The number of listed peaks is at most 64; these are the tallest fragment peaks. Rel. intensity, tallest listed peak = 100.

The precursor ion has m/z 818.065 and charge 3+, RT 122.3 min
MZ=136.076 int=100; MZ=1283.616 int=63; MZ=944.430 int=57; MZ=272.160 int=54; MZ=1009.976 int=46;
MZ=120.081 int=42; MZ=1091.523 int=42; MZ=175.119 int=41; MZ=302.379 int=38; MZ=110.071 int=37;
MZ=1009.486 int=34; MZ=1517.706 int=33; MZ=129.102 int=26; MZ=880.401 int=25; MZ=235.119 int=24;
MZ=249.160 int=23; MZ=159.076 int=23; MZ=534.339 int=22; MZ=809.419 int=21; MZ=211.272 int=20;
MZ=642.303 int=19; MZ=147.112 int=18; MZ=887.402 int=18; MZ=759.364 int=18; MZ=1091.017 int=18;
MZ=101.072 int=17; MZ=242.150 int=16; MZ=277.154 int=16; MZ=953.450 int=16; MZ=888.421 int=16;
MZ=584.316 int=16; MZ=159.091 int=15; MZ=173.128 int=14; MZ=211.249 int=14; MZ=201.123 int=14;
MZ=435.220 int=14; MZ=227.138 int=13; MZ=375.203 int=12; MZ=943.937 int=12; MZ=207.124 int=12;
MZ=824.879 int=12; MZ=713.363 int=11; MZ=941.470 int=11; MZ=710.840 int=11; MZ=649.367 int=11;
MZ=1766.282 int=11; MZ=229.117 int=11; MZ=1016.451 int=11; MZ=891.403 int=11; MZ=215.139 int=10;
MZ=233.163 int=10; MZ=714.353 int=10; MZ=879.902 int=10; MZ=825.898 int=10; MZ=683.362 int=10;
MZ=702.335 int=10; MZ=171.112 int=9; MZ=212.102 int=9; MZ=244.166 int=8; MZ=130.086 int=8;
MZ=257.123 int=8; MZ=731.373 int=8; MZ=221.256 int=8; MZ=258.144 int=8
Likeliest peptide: TGLYLQQMPHPC(cam)YVDDVFLR [almost certain, 99%]
Modifications: carbamidomethylation on C12
Share of listed intensity explained: 61%
Cleavages seen: 10 of 19
Protein's organism: Mus musculus
Stretches of unproven order: T1-G2, L5-Q7, P11-D15, V17-L19
Assigned peaks:
  101.07 imm Q
  110.07 imm H
  120.08 imm F
  136.08 imm Y
  159.08 b2
  171.11 internal GL
  175.12 y1
  207.12 internal PH-CO
  235.12 internal PH
  242.15 internal LQ
  244.17 a3
  249.16 internal LY-CO
  257.12 internal QQ
  272.16 b3
  277.15 internal LY
  435.22 b4
  534.34 y4
  642.30 y10++
  649.37 y5
  702.34 y11-NH3++
  710.84 y11++
  759.36 y12++
  824.88 y13++
  879.90 y14-H2O++
  880.40 y14-NH3++
  943.94 y15-H2O++
  944.43 y15-NH3++
  1091.02 y17++
  1091.52 y17++ iso1
  1283.62 y10
  1517.71 y12

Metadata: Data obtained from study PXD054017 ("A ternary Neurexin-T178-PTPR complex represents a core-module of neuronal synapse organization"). The study covers Mus musculus and Rattus norvegicus. Conditions of this sample: material: brain membrane fraction; treatment: none (input membranes); method: Q Exactive HF-X, HCD top25. Protein digestion was performed with trypsin. These are HCD spectra.